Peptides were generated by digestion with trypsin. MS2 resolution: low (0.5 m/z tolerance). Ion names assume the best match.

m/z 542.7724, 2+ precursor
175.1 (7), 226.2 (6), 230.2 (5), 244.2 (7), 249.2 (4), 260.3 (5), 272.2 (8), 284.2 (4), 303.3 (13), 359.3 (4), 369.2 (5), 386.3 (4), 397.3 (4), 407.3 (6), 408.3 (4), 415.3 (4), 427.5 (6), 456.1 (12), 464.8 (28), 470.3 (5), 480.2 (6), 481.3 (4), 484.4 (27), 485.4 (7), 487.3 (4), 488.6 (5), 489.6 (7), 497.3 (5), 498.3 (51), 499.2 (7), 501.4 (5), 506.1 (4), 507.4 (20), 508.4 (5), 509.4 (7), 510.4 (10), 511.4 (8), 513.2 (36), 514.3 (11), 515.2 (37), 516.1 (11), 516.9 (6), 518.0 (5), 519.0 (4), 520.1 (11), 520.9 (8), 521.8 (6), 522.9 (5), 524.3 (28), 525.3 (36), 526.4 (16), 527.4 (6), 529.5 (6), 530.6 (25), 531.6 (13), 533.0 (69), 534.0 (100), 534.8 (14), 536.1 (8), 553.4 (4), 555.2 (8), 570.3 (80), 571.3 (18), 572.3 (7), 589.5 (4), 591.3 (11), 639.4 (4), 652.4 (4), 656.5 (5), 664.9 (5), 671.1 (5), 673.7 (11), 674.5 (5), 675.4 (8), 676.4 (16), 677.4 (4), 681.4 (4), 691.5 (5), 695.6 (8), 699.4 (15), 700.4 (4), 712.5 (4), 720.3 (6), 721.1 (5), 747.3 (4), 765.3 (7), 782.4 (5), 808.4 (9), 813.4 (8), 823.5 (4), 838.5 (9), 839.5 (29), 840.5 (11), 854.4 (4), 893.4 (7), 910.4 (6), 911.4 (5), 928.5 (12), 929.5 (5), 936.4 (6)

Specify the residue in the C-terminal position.
Arginine, symbol R.

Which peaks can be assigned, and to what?
y1 +R	175.1
y2 +Q	303.3
y4 +PL	513.2
y5 +G	570.3
y6 +E	699.4
y7 +N	813.4
y8 +D	928.5
y8 2+	464.8
b5	515.2
b8 +GPL	782.4
y6-H2O	681.4
b5-H2O	497.3
b6-NH3	555.2
b7-NH3	652.4
b8-NH3	765.3
b9-NH3	893.4
a3	244.2
parent-H2O 2+	534.0
b5 isotope	516.1
y5 isotope	571.3
y6 isotope	700.4
y8 isotope	929.5

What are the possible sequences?
GVDNEGPLQR (prob. 99%)